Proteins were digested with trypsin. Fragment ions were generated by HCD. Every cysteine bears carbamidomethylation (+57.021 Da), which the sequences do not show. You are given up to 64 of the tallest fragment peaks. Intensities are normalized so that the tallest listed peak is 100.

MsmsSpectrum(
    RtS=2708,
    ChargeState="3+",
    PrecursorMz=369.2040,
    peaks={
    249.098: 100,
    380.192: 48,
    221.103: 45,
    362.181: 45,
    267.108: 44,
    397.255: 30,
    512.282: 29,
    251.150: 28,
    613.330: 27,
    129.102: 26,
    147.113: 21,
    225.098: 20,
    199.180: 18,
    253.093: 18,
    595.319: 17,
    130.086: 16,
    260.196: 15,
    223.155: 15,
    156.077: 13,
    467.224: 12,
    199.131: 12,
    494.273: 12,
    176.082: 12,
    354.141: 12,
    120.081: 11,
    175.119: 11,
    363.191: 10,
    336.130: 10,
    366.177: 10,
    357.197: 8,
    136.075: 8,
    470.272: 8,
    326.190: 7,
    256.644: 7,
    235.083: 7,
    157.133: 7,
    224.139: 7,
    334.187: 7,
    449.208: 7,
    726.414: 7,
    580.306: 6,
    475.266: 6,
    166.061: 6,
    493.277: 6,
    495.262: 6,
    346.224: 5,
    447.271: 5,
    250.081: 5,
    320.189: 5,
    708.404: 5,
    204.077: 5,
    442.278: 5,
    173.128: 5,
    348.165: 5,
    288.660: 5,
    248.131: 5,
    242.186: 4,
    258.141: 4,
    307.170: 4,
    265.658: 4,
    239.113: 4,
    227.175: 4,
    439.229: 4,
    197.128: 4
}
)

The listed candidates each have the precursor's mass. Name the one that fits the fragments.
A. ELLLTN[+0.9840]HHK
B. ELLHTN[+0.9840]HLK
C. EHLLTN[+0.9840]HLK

C. Matched ions (b and y): 1 for A, 9 for B and 12 for C.

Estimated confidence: very high, 99%
Fragment ions:
147.11	y1
260.20	y2
397.26	y3
199.13	y3++
512.28	y4
256.64	y4++
613.33	y5
307.17	y5++
726.41	y6
326.19	y8+++
267.11	b2
380.19	b3
493.28	b4
129.10	y1-H2O
130.09	y1-NH3
242.19	y2-H2O
494.27	y4-H2O
248.13	y4-NH3++
595.32	y5-H2O
708.40	y6-H2O
249.10	b2-H2O
362.18	b3-H2O
475.27	b4-H2O
288.66	b5-H2O++
239.11	a2
199.18	int. LL-CO
223.16	int. HL-CO
225.10	int. N[+0.9840]H-CO
227.18	int. LL
251.15	int. HL
253.09	int. N[+0.9840]H
336.13	int. TN[+0.9840]H-H2O
354.14	int. TN[+0.9840]H
366.18	int. N[+0.9840]HL
467.22	int. LTN[+0.9840]H